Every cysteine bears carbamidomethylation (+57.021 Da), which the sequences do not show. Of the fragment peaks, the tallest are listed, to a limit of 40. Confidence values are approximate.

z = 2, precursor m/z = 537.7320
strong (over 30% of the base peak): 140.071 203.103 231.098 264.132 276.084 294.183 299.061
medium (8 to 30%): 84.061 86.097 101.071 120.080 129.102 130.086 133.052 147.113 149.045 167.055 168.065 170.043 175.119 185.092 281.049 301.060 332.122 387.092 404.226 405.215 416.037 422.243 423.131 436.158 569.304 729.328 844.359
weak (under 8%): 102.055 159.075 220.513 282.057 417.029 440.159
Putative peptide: TEDCFQFK (confidence 99%)
Theoretical neutral mass: 1073.4488 Da
Precursor mass error: +0.6 ppm
Intensity explained: 46%
From protein: Polysaccharide pyruvyl transferase domain-containing protein (SP_0355, A0A0H2UNJ0)
Residues: 244-251
Species: Streptococcus pneumoniae
Residues whose order the peaks leave open: T1-E2
Fragment assignments:
mz,ion
203.103,a2
231.098,b2
294.183,y2
120.080,imm. F
147.113,y1
129.102,y1-H2O
569.304,y4
405.215,y3-NH3
844.359,y6
101.071,imm. Q
729.328,y5
422.243,y3
404.226,y3-H2O
130.086,y1-NH3
423.131,internal DCF
102.055,imm. E

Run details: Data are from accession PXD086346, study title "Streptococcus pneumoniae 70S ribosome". This sample is of Streptococcus pneumoniae TIGR4 origin. Sample conditions: strain: TIGR4; material: purified 70S ribosome; genotype: wild type; extract: in-gel trypsin digest, three gel slices. Proteolytic enzyme: trypsin. The instrument was Q Exactive HF.